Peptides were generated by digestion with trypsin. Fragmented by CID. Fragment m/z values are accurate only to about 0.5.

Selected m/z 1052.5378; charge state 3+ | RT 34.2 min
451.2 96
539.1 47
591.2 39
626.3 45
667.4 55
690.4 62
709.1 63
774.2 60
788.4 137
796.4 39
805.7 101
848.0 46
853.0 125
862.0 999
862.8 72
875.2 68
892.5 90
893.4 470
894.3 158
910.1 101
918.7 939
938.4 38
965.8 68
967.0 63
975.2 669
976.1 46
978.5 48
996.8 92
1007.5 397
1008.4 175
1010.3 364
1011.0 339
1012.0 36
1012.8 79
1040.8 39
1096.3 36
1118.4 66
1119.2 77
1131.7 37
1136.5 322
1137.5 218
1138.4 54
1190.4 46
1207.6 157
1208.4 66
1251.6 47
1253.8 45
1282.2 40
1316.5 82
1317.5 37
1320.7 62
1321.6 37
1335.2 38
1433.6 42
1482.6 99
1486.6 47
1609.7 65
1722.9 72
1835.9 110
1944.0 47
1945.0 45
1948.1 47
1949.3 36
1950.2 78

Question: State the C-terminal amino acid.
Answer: Lysine, K.

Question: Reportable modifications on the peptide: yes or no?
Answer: Yes. What should be reported: an iTRAQ 8-plex tag on the N-terminus and an iTRAQ 8-plex tag on K23.

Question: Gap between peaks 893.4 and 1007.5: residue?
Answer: The residue mass of asparagine (N) is 114.0, which matches the gap of 114.1.

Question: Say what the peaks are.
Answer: y1 (451.2) | y3 (667.4) | y4 (796.4) | y5 (893.4) | y6 (1007.5) | y7 (1136.5) | y8 (1207.6) | y9 (1320.7) | y10 (1433.6) | b3 (591.2) | b4 (690.4) | b9 (1251.6) | b12 (1609.7) | b12(2+) (805.7) | b13(2+) (862.0) | b14 (1835.9) | b14(2+) (918.7) | b15(2+) (975.2) | b16(2+) (1010.3) | y7-H2O (1118.4) | b13-H2O(2+) (853.0) | y5 M+1 (894.3) | y7 M+1 (1137.5) | y9 M+1 (1321.6)

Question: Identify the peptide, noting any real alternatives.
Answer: (+304.21)-DGNVGNFNETEQILLAENPESEK(+304.21)
Posterior probability: 99%
Also possible: none in contention

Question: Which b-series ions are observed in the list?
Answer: b3, b4, b9, b12, b13, b14, b15 and b16.

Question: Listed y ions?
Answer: y1, y3, y4, y5, y6, y7, y8, y9 and y10.